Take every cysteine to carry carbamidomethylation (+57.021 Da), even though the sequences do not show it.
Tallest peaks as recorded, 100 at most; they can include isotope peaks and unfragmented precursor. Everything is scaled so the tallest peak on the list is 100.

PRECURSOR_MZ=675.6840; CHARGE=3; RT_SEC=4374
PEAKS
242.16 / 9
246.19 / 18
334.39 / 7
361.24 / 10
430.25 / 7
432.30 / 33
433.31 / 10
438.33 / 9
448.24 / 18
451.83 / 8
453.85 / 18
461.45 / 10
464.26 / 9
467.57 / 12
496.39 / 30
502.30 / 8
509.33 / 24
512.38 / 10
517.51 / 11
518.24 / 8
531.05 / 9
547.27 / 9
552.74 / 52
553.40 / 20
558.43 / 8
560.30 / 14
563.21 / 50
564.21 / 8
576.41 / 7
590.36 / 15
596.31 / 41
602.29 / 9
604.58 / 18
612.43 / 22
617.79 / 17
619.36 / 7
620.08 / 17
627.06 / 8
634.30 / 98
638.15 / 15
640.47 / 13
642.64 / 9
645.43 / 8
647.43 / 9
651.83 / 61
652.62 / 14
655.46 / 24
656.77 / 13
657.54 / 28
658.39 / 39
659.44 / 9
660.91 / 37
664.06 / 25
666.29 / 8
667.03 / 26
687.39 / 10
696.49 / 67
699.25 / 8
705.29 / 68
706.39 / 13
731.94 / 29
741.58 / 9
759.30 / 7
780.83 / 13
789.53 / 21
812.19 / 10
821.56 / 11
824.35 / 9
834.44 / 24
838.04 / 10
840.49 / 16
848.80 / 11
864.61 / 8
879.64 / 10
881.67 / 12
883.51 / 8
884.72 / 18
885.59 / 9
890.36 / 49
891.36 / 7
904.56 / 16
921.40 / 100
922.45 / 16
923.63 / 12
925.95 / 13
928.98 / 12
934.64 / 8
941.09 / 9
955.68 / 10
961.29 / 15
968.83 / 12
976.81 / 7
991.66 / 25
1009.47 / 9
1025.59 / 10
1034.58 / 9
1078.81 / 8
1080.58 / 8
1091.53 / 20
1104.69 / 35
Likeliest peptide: APAIRPGGTLGLSEAADSDAR
Confidence: 99%
Alternative assignments: -
Modifications: none | Formula: C84H141N27O31 | Calculated mass: 2024.0287 Da | Precursor error: +0.7 ppm | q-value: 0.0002 | Observed mass: 2024.030 Da
Ions assigned: y2 (246.19) | y3 (361.24) | y4 (448.24) | y5 (563.21) | y6 (634.30) | y7 (705.29) | y8 (834.44) | y9 (921.40) | y10 (1034.58) | y11 (1091.53) | y16(2+) (759.30) | y17(3+) (558.43) | y19(2+) (928.98) | b5 (509.33) | b9 (821.56) | b10 (934.64) | b11 (991.66) | b11(2+) (496.39) | b12 (1104.69) | b12(2+) (552.74) | b14(2+) (660.91) | b15(2+) (696.49) | b16(2+) (731.94) | b17(2+) (789.53) | b19(2+) (890.36) | b20(2+) (925.95) | y4-H2O (430.25) | b7-H2O (645.43) | b13(2+) or y18(3+) (596.31) | y5 M+1 (564.21) | y7 M+1 (706.39) | y9 M+1 (922.45)

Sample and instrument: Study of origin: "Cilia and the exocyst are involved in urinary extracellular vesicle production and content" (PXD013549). The sample derives from Canis lupus familiaris. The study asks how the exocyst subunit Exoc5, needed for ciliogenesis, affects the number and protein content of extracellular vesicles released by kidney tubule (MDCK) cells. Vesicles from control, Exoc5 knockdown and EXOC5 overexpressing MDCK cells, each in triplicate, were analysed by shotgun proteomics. Conditions of this sample: strain: MDCK; material: extracellular vesicles from conditioned medium; medium: MEM with 5% exosome-depleted FBS; extract: ultracentrifugation pellet, tryptic digest. Enzyme used for proteolysis: trypsin. Spectrometer: LTQ Orbitrap Elite. Expect fragment mass errors of up to 0.5 m/z.